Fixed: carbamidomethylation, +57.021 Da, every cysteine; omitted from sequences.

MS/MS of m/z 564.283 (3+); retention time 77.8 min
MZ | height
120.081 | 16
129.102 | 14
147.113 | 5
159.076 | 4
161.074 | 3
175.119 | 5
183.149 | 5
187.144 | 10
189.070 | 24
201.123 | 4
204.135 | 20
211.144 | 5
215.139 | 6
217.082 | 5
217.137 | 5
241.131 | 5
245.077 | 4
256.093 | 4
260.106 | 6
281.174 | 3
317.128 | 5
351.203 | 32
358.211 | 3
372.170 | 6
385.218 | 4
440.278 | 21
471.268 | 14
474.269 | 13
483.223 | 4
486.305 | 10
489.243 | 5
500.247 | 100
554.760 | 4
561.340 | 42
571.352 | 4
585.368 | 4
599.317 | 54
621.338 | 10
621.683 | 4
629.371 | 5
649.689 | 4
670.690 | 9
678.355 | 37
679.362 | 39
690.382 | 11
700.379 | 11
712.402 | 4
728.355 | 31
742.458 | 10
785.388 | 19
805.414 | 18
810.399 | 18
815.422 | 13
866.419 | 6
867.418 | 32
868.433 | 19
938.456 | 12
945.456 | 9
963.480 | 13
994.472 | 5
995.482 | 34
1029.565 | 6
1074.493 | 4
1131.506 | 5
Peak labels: 147.11: y1, 204.14: y2, 351.20: y3, 561.34: y5, 281.17: y5++, 690.38: y6, 805.41: y7, 963.48: y9, 385.22: b3, 500.25: b4, 599.32: b5, 728.36: b6, 785.39: b7, 129.10: y1-H2O, 483.22: b4-NH3, 159.08: internal-GT, 183.15: internal-PI-CO, 211.14: internal-PI, 217.08: internal-TD, 245.08: internal-DE, 358.21: internal-PIF, 120.08: imm. F
Proposed peptide: RDLDVEGTDEPIFGK 99%
Chemical formula: C73H115N19O27; Intensity explained: 48%; Backbone bonds with an ion: 11 of 14; Neutral mass: 1689.827 Da

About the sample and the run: The sample derives from Mus musculus. Recorded for this sample: strain: MC38; tumor type: colorectal cancer; extract: membrane-enriched fraction. Peptides were generated by digestion with trypsin. The fragmentation method was HCD, and the measurements were made on Q Exactive.